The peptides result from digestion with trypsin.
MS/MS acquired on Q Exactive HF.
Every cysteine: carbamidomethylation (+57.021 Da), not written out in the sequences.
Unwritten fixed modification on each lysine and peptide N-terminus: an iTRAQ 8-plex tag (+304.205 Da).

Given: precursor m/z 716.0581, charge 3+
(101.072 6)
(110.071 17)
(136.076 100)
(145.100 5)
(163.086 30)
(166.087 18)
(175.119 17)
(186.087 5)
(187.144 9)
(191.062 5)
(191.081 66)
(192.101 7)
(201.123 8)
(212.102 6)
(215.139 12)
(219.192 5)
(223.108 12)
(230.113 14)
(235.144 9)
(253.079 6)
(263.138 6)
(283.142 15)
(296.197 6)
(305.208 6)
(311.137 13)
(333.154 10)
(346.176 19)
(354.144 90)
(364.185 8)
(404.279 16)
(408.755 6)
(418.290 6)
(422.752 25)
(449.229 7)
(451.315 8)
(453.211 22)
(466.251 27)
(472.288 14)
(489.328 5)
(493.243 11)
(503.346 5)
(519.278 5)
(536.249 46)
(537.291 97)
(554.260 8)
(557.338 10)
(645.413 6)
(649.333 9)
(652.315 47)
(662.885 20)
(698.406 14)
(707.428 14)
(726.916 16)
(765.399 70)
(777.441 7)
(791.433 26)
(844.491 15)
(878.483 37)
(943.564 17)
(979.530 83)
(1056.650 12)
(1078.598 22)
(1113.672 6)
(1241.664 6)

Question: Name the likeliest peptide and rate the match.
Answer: VVGFHVLGPNAGEITQGF
Match confidence: 99%

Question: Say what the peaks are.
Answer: y1 at 166.087 | y2 at 223.108 | b1 at 404.279 | b2 at 503.346 | b4 at 707.428 | b5 at 844.491 | b5 2+ at 422.752 | b6 at 943.564 | b6 2+ at 472.288 | b7 at 1056.650 | b8 at 1113.672 | b8 2+ at 557.338 | b10 2+ at 662.885 | b11 2+ at 698.406 | b12 2+ at 726.916 | b13 2+ at 791.433 | y3-H2O at 333.154 | int. PNA at 283.142 | imm Q at 101.072 | imm H at 110.071